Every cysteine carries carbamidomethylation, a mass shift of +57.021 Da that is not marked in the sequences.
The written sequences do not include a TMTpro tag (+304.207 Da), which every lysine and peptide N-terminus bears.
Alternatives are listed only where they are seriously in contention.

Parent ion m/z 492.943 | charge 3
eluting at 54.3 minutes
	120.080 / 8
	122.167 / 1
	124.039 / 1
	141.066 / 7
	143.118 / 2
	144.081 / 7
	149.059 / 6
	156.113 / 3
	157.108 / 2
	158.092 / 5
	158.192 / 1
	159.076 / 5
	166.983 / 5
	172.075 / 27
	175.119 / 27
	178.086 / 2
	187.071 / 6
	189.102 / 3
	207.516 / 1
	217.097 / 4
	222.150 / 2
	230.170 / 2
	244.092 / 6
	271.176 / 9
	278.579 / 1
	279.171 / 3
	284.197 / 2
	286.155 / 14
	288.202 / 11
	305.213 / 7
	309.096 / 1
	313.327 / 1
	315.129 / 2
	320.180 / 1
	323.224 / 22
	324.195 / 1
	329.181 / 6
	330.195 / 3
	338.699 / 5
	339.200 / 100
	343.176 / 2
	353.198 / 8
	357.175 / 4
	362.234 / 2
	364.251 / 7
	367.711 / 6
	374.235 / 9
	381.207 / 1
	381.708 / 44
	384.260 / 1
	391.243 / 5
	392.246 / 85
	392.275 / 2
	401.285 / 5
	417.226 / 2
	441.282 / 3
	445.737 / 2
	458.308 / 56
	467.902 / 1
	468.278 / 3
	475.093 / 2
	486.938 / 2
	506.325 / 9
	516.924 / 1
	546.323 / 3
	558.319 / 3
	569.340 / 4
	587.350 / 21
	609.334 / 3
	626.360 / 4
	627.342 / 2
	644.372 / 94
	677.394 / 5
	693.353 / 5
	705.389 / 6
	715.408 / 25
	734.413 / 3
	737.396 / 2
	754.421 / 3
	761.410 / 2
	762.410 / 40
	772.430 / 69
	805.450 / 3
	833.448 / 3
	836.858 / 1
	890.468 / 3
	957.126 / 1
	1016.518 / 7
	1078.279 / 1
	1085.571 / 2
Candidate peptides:
* SPS[-18.0106]FGAGEGLLR, probability 85%
Share of listed intensity explained: 61%
Bond coverage: 10 of 11
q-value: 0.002
Source protein: Rho guanine nucleotide exchange factor 17 (ARHGEF17, Q96PE2)
Protein positions: 418-429
Peaks accounted for:
| m/z | ion |
|---|---|
| 120.080 | immonium F |
| 157.108 | y1-H2O |
| 158.092 | y1-NH3 |
| 159.076 | GE-CO internal |
| 175.119 | y1 |
| 187.071 | GE internal |
| 189.102 | S[-18.0106]F-CO internal |
| 217.097 | S[-18.0106]F internal |
| 244.092 | GEG internal |
| 271.176 | y2-NH3 |
| 284.197 | GLL internal |
| 288.202 | y2 |
| 305.213 | tag ion |
| 315.129 | GAGE internal |
| 357.175 | GEGL internal |
| 364.251 | a1 |
| 384.260 | y3-NH3 |
| 392.246 | b1 |
| 401.285 | y3 |
| 441.282 | y4-NH3 |
| 458.308 | y4 |
| 486.938 | precursor-H2O+++ |
| 558.319 | b3 |
| 569.340 | y5-H2O |
| 587.350 | y5 |
| 626.360 | y6-H2O |
| 627.342 | y6-NH3 |
| 644.372 | y6 |
| 677.394 | a4 |
| 705.389 | b4 |
| 715.408 | y7 |
| 734.413 | a5 |
| 754.421 | y8-H2O |
| 762.410 | b5 |
| 772.430 | y8 |
| 805.450 | a6 |
| 833.448 | b6 |
| 890.468 | b7 |
| 1085.571 | y11 |

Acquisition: Sample source (organism): Homo sapiens. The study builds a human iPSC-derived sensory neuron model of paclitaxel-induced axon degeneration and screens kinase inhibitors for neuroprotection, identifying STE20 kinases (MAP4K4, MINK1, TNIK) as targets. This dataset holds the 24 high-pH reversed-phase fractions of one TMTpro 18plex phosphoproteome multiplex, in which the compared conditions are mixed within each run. Sample details: run type: fraction series; extract: Fe-NTA phosphopeptide enrichment; fraction: 18. Proteolysis: trypsin. Fragmentation was carried out by HCD, with Orbitrap Ascend as the instrument.